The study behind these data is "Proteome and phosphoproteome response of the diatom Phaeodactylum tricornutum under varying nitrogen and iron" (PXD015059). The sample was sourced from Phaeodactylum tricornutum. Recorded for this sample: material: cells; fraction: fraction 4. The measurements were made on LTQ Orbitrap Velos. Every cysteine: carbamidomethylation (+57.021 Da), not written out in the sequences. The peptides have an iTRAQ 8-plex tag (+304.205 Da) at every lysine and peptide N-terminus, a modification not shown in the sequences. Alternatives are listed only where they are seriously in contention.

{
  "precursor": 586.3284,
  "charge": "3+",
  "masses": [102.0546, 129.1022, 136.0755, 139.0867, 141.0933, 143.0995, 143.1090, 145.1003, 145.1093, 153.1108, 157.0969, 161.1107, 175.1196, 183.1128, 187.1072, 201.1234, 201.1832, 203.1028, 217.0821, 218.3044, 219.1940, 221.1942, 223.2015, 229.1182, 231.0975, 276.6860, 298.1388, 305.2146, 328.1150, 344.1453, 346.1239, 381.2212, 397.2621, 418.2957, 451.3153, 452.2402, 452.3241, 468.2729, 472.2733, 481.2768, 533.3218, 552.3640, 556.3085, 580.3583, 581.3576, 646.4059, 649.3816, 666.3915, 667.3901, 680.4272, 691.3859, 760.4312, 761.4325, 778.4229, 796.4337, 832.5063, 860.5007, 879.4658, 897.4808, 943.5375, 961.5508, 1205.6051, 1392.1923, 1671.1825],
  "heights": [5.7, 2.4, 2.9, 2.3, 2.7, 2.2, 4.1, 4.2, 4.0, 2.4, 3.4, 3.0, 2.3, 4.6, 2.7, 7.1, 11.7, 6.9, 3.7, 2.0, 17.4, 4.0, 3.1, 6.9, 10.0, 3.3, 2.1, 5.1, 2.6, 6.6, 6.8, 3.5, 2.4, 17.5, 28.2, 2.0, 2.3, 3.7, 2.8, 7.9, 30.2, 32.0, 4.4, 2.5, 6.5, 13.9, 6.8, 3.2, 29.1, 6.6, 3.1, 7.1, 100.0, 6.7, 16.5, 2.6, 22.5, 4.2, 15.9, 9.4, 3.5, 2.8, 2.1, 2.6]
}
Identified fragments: 451.3153 y1 +K; 552.3640 y2 +T; 276.6860 y2²⁺; 667.3901 y3 +D; 796.4337 y4 +E; 897.4808 y5 +T; 418.2957 b1 +I; 533.3218 b2 +D; 646.4059 b3 +L; 761.4325 b4 +D; 860.5007 b5 +V; 961.5508 b6 +T; 649.3816 y3-H2O; 778.4229 y4-H2O; 879.4658 y5-H2O; 943.5375 b6-H2O; 832.5063 a5; 183.1128 internal VT-H2O; 201.1234 internal VT; 203.1028 internal TE-CO; 217.0821 internal DT; 229.1182 internal DL; 231.0975 internal TE; 328.1150 internal TED-H2O; 344.1453 internal DLD; 346.1239 internal TED; 102.0546 imm. E; 305.2146 whole tag; 452.3241 y1 M+1
Call: IDLDVTEDTK (high, 99%)
PTMs: only the fixed ones; Elemental formula: C62[13C]14H129N17[15N]2O27; Precursor error: -4.7 ppm; Matched intensity: 74%; Bonds covered: 9 of 9